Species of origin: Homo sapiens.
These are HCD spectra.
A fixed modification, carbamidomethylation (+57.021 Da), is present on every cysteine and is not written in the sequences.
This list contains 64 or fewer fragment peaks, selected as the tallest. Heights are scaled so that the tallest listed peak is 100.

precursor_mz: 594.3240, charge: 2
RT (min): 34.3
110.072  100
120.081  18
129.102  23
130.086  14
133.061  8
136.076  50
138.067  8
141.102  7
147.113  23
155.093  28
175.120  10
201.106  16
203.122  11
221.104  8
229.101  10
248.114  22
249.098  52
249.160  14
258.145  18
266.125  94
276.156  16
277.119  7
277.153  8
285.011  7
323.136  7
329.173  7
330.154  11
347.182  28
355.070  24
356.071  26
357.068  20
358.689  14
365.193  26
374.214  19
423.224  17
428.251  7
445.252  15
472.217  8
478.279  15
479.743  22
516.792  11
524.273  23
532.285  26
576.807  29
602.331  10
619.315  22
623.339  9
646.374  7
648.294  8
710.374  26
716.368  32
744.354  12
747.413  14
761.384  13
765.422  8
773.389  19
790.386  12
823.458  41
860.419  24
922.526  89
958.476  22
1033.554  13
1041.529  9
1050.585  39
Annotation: y1 +K (147.113); y2 +E (276.156); y3 +F (423.224); y4 +T (524.273); y5 +V (623.339); y6 +S (710.374); y7 +I (823.458); y8 +V (922.526); y9 +Q (1050.585); b2 +HQ (266.125); b3 +V (365.193); b4 +I (478.279); b7 +SVT (765.422); b9 +FE (1041.529); y1-H2O (129.102); y1-NH3 (130.086); y2-H2O (258.145); y9-NH3 (1033.554); y9-H2O 2+ (516.792); b2-H2O (248.114); b2-NH3 (249.098); b3-H2O (347.182); b6-H2O (646.374); b7-H2O (747.413); b7-H2O 2+ (374.214); internal FE (277.119); internal QVIS (428.251); immonium H (110.072); immonium F (120.081)
Candidate: HQVISVTFEK [99%]
Precursor mass error: -1.0 ppm; Share of listed intensity explained: 58%; Cleavages seen: 9 of 9; Source protein: Spliceosome associated factor 3, U4/U6 recycling protein (SART3, Q15020); Residues: 396-405; Protein's organism: Homo sapiens